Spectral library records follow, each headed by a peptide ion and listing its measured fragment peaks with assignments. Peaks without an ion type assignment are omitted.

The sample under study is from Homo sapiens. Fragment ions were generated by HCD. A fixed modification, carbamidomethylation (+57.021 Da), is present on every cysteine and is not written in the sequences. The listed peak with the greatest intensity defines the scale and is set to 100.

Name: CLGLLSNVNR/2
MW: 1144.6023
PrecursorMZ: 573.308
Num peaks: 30
112.09 1 immonium R-NH3
133.04 17 a1
143.12 2 internal-LG-CO
171.11 2 internal-LG
175.12 12 y1
183.11 10 internal-LS-H2O
201.12 2 internal-LS
202.08 2 internal-SN
227.17 1 internal-LL
246.13 100 a2
272.13 3 y2-NH3
274.12 21 b2
284.20 2 internal-LGL
289.16 4 y2
301.15 1 internal-SNV
331.14 52 b3
388.23 1 y3
416.23 5 a4
444.23 4 b4
485.24 1 y4-NH3
502.28 8 y4
589.30 37 y5
684.38 2 y6-H2O
685.36 2 y6-NH3
702.39 48 y6
815.47 11 y7
854.48 2 y8-H2O
855.47 5 y8-NH3
872.49 77 y8
985.57 5 y9
Confidence: 99%

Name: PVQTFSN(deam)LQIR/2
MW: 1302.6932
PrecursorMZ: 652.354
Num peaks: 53
120.08 14 immonium F
158.09 3 y1-NH3
169.13 100 a2
175.12 20 y1
197.13 39 b2
201.12 2 internal-N(deam)L-CO
202.12 3 internal-QT-CO
207.11 2 internal-FS-CO
212.10 6 internal-QT-H2O
214.16 3 internal-LQ-CO
221.13 2 internal-TF-CO
228.14 7 internal-VQ
229.12 1 internal-N(deam)L
230.11 5 internal-QT
235.11 1 internal-FS
242.15 3 internal-LQ
249.12 1 internal-TF
271.18 4 y2-NH3
288.20 7 y2
297.19 3 a3
307.18 2 b3-H2O
311.17 2 internal-VQT-H2O
316.15 2 internal-SN(deam)L
325.19 33 b3
329.18 2 internal-VQT
350.14 2 internal-FSN(deam)
357.18 2 internal-N(deam)LQ
399.24 3 y3-NH3
408.23 5 b4-H2O
416.26 8 y3
426.24 5 b4
444.21 2 internal-SN(deam)LQ
451.18 2 internal-TFSN(deam)
463.22 1 internal-FSN(deam)L
512.32 2 y4-NH3
529.35 46 y4
545.29 12 y9-H2O^2
555.29 1 b5-H2O
627.35 1 y5-NH3
644.38 12 y5
713.40 2 y6-H2O
714.38 1 y6-NH3
731.41 36 y6
860.47 1 y7-H2O
861.46 1 y7-NH3
878.48 41 y7
961.51 4 y8-H2O
979.52 61 y8
1089.57 12 y9-H2O
1090.56 25 y9-NH3
1107.58 61 y9
1188.64 1 y10-H2O
1206.65 17 y10
Confidence: 99%